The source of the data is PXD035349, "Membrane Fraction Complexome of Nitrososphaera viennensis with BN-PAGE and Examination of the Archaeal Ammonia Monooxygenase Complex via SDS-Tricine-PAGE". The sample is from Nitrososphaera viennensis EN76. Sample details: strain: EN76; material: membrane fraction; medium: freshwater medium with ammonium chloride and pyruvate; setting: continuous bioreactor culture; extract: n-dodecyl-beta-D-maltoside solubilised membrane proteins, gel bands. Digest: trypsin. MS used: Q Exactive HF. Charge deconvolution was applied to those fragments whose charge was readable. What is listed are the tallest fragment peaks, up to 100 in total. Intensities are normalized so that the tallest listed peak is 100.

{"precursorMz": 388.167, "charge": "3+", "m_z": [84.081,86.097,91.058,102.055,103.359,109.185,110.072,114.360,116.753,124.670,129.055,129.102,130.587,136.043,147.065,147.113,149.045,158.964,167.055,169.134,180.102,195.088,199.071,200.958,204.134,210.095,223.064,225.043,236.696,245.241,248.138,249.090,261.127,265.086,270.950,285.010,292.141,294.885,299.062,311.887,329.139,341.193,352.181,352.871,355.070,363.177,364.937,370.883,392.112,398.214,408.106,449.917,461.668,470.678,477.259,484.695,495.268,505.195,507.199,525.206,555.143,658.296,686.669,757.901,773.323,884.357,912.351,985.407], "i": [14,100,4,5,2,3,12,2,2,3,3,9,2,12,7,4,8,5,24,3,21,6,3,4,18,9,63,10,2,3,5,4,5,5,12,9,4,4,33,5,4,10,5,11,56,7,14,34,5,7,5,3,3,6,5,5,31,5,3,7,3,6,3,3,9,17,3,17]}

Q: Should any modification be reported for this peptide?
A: Yes. The peptide carries the following: oxidation on M2 and dioxidation on M5.

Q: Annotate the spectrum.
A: 84.081 imm(K-NH3); 86.097 imm(L/I); 102.055 imm(E); 110.072 imm(H); 129.102 y1-H2O; 147.113 y1; 204.134 y2; 248.138 y5^2; 261.127 b2; 292.141 internal-PGH; 341.193 y3; 392.112 internal-M(ox)ED; 398.214 y4; 408.106 internal-EDM(diox); 495.268 y5; 505.195 b4; 525.206 y9^2; 555.143 internal-M(ox)EDM(diox); 658.296 y6; 773.323 y7; 884.357 y8-H2O; 985.407 y9-CH4SO

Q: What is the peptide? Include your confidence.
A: IM(ox)EDM(diox)PGHGK - 90%

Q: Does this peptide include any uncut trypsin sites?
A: The peptide contains none.

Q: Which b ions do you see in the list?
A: b2 and b4.